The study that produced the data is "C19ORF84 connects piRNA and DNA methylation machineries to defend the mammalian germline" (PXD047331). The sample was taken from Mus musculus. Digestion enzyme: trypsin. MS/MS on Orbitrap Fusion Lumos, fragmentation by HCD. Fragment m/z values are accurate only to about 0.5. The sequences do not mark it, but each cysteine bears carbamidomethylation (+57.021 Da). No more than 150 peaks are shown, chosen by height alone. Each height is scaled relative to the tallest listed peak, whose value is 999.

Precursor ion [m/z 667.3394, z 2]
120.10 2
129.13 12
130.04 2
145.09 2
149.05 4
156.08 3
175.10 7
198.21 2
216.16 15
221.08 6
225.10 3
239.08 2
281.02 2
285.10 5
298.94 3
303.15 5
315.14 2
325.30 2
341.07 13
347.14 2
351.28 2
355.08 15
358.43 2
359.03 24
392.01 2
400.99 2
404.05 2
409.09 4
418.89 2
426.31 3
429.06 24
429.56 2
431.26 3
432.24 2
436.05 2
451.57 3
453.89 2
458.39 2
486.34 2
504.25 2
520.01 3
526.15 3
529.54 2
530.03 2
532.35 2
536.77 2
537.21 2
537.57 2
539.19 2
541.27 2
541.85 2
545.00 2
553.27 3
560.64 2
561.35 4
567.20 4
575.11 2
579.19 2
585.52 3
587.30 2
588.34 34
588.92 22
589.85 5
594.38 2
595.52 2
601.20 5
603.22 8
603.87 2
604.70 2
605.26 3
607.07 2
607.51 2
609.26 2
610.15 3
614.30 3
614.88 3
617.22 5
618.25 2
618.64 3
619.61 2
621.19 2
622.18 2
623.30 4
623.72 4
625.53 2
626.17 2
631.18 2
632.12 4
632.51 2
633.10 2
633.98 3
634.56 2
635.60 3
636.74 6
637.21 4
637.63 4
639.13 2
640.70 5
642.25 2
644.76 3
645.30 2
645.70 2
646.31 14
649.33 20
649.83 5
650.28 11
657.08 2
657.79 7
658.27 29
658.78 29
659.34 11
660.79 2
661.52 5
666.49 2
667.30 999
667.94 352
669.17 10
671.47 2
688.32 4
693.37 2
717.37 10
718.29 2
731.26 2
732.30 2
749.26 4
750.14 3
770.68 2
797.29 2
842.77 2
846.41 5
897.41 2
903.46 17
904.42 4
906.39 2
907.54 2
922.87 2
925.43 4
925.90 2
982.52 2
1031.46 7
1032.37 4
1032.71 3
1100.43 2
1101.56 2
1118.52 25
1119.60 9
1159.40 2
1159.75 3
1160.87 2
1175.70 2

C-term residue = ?
Arginine, i.e. R.

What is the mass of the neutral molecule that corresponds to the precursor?
Multiplying (m/z − 1.00728) by 2 gives a neutral mass of 1332.664 Da.

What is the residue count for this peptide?
Peptide length = 13 residues.

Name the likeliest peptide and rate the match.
{"SKSQGEAPTTTAR": 0.99}

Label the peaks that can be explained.
175.10 [y1]; 216.16 [b2]; 285.10 [b3-H2O]; 303.15 [b3]; 347.14 [y3]; 431.26 [b4]; 617.22 [b6]; 618.25 [b6 isotope]; 623.72 [y12++]; 646.31 [y6]; 658.78 [parent-H2O++]; 688.32 [b7]; 717.37 [y7]; 718.29 [y7 isotope]; 846.41 [y8]; 903.46 [y9]; 904.42 [y9 isotope]; 1031.46 [y10]; 1032.37 [y10 isotope]; 1118.52 [y11]; 1119.60 [y11 isotope]

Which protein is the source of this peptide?
Melanoma-associated antigen B4 (Mageb4, A2A9R3), residues 62 to 74.

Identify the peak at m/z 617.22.
m/z 617.22 is identified as b6, representing the first 6 residues (SKSQGE), charge 1+.

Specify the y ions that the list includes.
y1, y3, y6, y7, y8, y9, y10, y11 and y12.